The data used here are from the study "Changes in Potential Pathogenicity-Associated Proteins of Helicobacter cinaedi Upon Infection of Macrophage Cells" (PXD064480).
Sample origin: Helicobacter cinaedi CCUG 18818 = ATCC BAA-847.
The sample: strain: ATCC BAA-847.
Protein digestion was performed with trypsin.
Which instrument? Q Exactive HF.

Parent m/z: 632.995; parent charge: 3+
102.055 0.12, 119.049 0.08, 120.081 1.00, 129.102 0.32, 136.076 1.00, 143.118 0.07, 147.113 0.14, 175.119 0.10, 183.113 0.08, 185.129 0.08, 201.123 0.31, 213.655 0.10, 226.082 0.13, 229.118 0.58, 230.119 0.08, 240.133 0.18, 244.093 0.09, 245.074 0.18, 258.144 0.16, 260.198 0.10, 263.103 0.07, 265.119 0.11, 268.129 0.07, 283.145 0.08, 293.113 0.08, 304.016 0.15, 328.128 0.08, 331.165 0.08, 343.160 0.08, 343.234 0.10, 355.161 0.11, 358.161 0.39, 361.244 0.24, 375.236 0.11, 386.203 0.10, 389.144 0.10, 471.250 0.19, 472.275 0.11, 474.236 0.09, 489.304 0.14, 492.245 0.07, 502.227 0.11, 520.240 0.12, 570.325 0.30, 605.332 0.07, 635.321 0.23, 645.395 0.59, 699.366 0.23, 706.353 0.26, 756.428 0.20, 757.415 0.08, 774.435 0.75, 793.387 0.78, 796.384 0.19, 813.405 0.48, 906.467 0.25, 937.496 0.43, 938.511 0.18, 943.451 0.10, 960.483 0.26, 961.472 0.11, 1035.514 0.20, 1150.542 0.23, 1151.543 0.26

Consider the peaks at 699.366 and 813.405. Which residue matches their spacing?
That is a gap of 114.039, so it matches asparagine (N) (residue mass 114.043).

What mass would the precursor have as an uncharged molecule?
Result 1895.963 Da; calc: (m/z − 1.00728) × 3.

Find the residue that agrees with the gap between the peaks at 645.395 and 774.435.
With a residue mass of 129.043, glutamate (E) matches the gap of 129.040.

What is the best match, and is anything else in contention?
KQDVVENFYEGVQTLK [99%]

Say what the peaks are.
102.055: immonium E, 120.081: b2-H2O++, 129.102: y1-H2O+, 136.076: immonium Y, 147.113: y1+, 201.123: int(VE-CO), 229.118: int(VE), 240.133: b2-NH3+, 244.093: int(QD), 260.198: y2+, 265.119: int(YE-CO), 293.113: int(YE), 343.160: int(QDV), 343.234: y3-H2O+, 355.161: b3-NH3+, 361.244: y3+, 386.203: int(GVQT), 471.250: b4+, 472.275: y4-NH3+, 489.304: y4+, 570.325: b5+, 645.395: y6+, 699.366: b6+, 756.428: y7-H2O+, 757.415: y7-NH3+, 774.435: y7+, 796.384: b7-NH3+, 813.405: b7+, 937.496: y8+, 943.451: b8-NH3+, 960.483: b8+

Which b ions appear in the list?
b4, b5, b6, b7 and b8.

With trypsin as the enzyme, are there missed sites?
Missed sites: 1, after K1.